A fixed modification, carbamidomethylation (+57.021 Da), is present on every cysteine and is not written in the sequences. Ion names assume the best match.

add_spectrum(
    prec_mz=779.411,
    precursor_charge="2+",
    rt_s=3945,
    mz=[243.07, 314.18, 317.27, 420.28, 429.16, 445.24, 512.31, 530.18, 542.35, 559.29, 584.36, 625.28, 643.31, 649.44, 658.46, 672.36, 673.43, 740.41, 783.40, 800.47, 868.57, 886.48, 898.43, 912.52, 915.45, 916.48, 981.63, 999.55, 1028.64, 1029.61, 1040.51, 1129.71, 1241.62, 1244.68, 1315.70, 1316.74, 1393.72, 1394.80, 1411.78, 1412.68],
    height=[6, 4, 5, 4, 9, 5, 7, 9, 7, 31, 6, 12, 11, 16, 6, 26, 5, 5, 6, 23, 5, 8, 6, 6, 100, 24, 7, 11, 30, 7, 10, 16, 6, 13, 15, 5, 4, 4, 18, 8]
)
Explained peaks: 317.27 is y3 +AVK; 445.24 is y4 +Q; 559.29 is y5 +N; 672.36 is y6 +L; 800.47 is y7 +Q; 915.45 is y8 +D; 1028.64 is y9 +I; 1129.71 is y10 +T; 1244.68 is y11 +D; 1315.70 is y12 +A; 658.46 is y12^2; 243.07 is b2 +LE; 314.18 is b3 +A; 429.16 is b4 +D; 530.18 is b5 +T; 643.31 is b6 +I; 886.48 is b8 +DQ; 999.55 is b9 +L; 1241.62 is b11 +NQ; 1411.78 is b13 +AV; 542.35 is y5-17; 783.40 is y7-17; 898.43 is y8-17; 649.44 is y12-18^2; 512.31 is b5-18; 625.28 is b6-18; 740.41 is b7-18; 981.63 is b9-18; 1393.72 is b13-18; 1394.80 is b13-17; 673.43 is y6 iso1; 916.48 is y8 iso1; 1029.61 is y9 iso1; 1316.74 is y12 iso1; 1412.68 is b13 iso1
Ranking:
1. LEADTIDQLNQAVK	99%
Modified residues: none | Matched intensity: 94% | Bonds covered: 11 of 13 | Source protein: Uncharacterized protein (mhp493, Q600G2) | Location: 960-973 | Species: Mesomycoplasma hyopneumoniae | Order not shown by the fragments: L1-E2, A12-V13

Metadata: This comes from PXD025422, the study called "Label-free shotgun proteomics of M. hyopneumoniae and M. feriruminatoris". Species listed for the study: Mesomycoplasma hyopneumoniae 232 and Mycoplasma feriruminatoris. Conditions of this sample: strain: 232; material: cells; medium: Hayflick medium without glucose with 0.5% sodium pyruvate; time: 48 h growth. Enzymatic digestion was performed using trypsin. The measurements used LTQ Orbitrap Velos as the mass spectrometer and CID for fragmentation. Fragment tolerance: 0.5 m/z.